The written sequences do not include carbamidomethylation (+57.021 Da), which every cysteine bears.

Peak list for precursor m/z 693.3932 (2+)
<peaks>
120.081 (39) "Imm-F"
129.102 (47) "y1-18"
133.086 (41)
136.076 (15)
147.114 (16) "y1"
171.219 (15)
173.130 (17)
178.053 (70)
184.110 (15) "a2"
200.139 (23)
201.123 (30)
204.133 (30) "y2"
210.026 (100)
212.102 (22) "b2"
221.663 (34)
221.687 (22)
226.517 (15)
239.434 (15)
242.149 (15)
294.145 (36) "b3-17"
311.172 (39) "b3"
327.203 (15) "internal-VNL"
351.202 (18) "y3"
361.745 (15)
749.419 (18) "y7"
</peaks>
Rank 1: NPVNLVVLDAFGK
How sure: very high
Modifications: none | Elemental formula: C64H104N16O18 | Theoretical neutral mass: 1384.7715 Da | Precursor neutral mass: 1384.772 Da

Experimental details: The digestion used trypsin. Tandem mass spectra were obtained on Orbitrap Fusion. Where isotope peaks gave a fragment's charge, it was converted to its singly charged m/z.